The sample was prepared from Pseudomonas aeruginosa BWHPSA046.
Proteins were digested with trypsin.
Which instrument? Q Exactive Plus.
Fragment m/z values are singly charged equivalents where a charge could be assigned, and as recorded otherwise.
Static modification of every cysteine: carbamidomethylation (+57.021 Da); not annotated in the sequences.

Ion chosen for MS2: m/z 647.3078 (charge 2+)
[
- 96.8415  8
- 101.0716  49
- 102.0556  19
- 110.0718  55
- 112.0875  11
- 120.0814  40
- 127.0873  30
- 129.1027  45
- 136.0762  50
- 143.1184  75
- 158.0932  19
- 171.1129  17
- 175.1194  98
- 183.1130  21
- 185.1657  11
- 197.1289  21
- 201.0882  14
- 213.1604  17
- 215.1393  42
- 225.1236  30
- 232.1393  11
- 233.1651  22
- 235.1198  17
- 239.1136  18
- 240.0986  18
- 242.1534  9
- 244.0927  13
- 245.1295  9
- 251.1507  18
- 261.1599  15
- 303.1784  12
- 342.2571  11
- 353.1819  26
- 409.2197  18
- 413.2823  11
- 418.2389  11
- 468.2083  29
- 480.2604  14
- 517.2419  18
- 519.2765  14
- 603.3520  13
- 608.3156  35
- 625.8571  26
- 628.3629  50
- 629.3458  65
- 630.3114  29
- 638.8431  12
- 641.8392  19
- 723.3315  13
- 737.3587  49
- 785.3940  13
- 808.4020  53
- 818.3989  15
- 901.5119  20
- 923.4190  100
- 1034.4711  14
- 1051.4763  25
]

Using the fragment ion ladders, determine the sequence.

The precursor m/z of 647.3078 at charge 2+ translates to a neutral mass of 1292.601 Da.

y ions, from the C-terminus, starting at water plus a proton (19.018):
y1 175.1194: +156.1016 = R
y3 409.2197: +234.1003 = a gap, perhaps A + Y, or F + S, or H + P
y4 480.2604: +71.0407 = A
y5 608.3156: +128.0552 = Q
y6 737.3587: +129.0431 = E
y7 808.4020: +71.0433 = A
y8 923.4190: +115.0170 = D
y9 1051.4763: +128.0573 = Q
Beyond the last y ion, up to the whole peptide (MH+): 242.13 = a gap, perhaps E + L/I, or K + N

Partial sequence: <gap 242.13>QDAEQA<gap 234.1003>R.

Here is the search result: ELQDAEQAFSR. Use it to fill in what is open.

- EL: calculated 242.127, observed 242.13
- FS: calculated 234.100, observed 234.1003
Peptide mass: 1292.600 Da (calculated).

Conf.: 99%
Labelled peaks:
101.07  Imm-Q
102.06  a1
112.09  Imm-R-NH3
120.08  Imm-F
158.09  y1-NH3
175.12  y1
201.09  int. AE
215.14  a2
225.12  b2-H2O
244.09  int. QD
353.18  b3-H2O
409.22  y3
468.21  b4-H2O
480.26  y4
517.24  y9-H2O++
608.32  y5
737.36  y6
808.40  y7
923.42  y8
1034.47  y9-NH3
1051.48  y9